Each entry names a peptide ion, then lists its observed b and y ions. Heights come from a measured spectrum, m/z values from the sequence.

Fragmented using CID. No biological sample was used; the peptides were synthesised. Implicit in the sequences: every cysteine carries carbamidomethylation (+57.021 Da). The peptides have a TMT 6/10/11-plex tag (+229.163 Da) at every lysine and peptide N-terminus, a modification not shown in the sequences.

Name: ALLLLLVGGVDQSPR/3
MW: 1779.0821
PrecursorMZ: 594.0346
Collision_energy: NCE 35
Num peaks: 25
175.119 6 y1
244.135 15 y4^2+
272.172 41 y2
301.207 7 b1
359.204 37 y3
379.693 6 y7^2+
408.204 6 y8^2+
457.738 65 y9^2+
487.262 24 y4
514.280 13 y10^2+
570.822 35 y11^2+
602.289 46 y5
627.364 7 y12^2+
640.460 9 b4
683.906 11 y13^2+
701.358 17 y6
753.544 35 b5
758.379 56 y7
815.401 100 y8
866.628 52 b6
914.469 13 y9
965.696 17 b7
1022.718 2 b8
1079.739 6 b9
1293.834 2 b11

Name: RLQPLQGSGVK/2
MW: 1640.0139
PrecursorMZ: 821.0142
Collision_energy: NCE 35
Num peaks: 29
376.276 46 y1
386.271 16 b1
402.742 2 y6^2+
459.285 2 y7^2+
475.344 8 y2
483.308 5 b6^2+
499.355 5 b2
507.811 2 y8^2+
511.819 2 b7^2+
532.366 15 y3
555.335 1 b8^2+
583.846 16 b9^2+
619.398 15 y4
627.414 43 b3
628.382 11 y10^2+
633.380 12 b10^2+
676.419 50 y5
724.467 11 b4
804.478 27 y6
837.551 12 b5
917.562 5 y7
965.609 26 b6
1014.615 100 y8
1022.631 8 b7
1109.663 6 b8
1142.673 14 y9
1166.684 12 b9
1255.757 31 y10
1265.753 37 b10

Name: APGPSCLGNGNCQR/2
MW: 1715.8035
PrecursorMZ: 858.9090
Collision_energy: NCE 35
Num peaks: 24
301.207 17 b1
455.282 4 b3
463.208 2 y3
577.251 2 y4
631.772 11 y11^2+
634.273 7 y5
639.366 2 b5
660.283 5 y12^2+
708.809 100 y13^2+
748.315 3 y6
799.397 5 b6
805.337 19 y7
912.481 5 b7
918.421 8 y8
969.503 2 b8
1078.452 5 y9
1083.545 4 b9
1140.567 1 b10
1165.484 3 y10
1254.610 2 b11
1262.536 7 y11
1319.558 4 y12
1416.611 70 y13
1542.699 3 b13

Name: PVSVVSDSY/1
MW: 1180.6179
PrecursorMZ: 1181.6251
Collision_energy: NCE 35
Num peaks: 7
426.291 12 b2
513.323 20 b3
612.392 30 b4
711.460 41 b5
798.492 14 b6
913.519 100 b7
1000.551 30 b8

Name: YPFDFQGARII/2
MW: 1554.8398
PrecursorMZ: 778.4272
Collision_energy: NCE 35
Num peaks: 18
393.234 39 b1
472.324 1 y4
490.286 2 b2
529.346 4 y5
582.314 3 y10^2+
637.355 3 b3
656.338 42 b9^2+
657.404 9 y6
712.880 16 b10^2+
752.382 97 b4
804.473 100 y7
899.450 5 b5
919.500 5 y8
1027.509 8 b6
1066.568 3 y9
1084.530 2 b7
1155.567 3 b8
1163.621 77 y10

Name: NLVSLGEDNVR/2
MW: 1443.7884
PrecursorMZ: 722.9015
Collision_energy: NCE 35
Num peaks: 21
274.187 4 y2
316.654 12 y5^2+
344.213 56 b1
345.164 8 y6^2+
388.230 91 y3
457.297 75 b2
503.257 37 y4
556.366 92 b3
632.300 5 y5
643.398 45 b4
689.321 39 y6
756.482 28 b5
802.405 24 y7
813.503 17 b6
889.437 100 y8
942.546 39 b7
988.506 68 y9
1057.573 100 b8
1101.590 38 y10
1171.616 22 b9
1270.684 18 b10